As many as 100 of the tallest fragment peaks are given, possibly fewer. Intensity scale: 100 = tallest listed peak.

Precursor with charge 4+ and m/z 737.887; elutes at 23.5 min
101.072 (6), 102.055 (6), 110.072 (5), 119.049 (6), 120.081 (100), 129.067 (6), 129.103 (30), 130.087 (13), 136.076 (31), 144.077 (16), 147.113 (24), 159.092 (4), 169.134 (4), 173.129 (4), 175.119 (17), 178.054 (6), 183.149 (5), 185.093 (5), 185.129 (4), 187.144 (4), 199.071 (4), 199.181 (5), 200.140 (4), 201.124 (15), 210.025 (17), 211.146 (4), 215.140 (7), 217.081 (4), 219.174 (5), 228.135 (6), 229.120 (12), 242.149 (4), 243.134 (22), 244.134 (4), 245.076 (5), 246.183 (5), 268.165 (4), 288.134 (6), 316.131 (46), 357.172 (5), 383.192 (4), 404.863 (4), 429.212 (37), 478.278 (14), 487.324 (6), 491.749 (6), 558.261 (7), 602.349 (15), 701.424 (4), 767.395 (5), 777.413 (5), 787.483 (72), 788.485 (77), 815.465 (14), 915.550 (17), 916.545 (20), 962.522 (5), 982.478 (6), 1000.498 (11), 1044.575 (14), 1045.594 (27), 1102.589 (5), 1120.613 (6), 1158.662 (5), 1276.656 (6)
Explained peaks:
101.07 → Q immonium
102.06 → a1
120.08 → F immonium
129.10 → y1-H2O
130.09 → y1-NH3
147.11 → y1
217.08 → a2
245.08 → b2
246.18 → y2
487.32 → y4
491.75 → b9-H2O(2+)
602.35 → y5
701.42 → y6
767.40 → b7-H2O
815.47 → y7
962.52 → y8
982.48 → b9-H2O
1000.50 → b9
1102.59 → y10-H2O
1120.61 → y10
1276.66 → y12-H2O
Peptide: EDALKDLNTLAEDLLSSGTFNVDQIVK
Match probability: 90%
Modified residues: none; Theoretical neutral mass: 2947.5026 Da; Share of listed intensity explained: 32%; Cleavages seen: 10 of 26; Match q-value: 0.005; Measured neutral mass: 2947.519 Da; Order not shown by the fragments: E1-D2, A3-T9, L10-S17, G18-T19, Q24-I25

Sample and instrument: Proteins were digested with trypsin. Spectra were acquired on Q Exactive Plus.